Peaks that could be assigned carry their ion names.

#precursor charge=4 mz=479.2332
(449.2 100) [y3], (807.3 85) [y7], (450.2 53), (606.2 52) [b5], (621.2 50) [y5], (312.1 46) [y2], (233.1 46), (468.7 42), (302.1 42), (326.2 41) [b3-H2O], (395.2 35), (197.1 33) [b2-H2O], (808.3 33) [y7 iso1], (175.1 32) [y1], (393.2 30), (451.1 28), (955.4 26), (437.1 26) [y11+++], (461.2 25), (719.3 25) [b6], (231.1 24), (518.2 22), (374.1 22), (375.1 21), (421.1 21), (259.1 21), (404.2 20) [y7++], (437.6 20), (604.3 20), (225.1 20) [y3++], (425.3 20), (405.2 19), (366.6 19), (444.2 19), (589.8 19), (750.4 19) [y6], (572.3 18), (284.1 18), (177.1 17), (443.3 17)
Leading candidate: LTEFDLQLFGEGN(+0.98)HHR
Confidence: 98%
PTMs: deamidation on N13
Molecular formula: C85H124N24O27
Mass error: -1.6 ppm
Explained intensity: 47%
Bond coverage: 8 of 15
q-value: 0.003
From protein: 1,4-alpha-glucan branching enzyme GlgB (glgB, Q114I1)
Stretches of unproven order: L1-D5, Q7-F9, G12-N13

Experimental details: Sample species: Trichodesmium erythraeum IMS101. Recorded for this sample: strain: IMS101. Proteins were proteolysed with trypsin. These spectra were measured on Orbitrap Fusion. Low-resolution MS/MS; allow 0.5 m/z on fragment masses.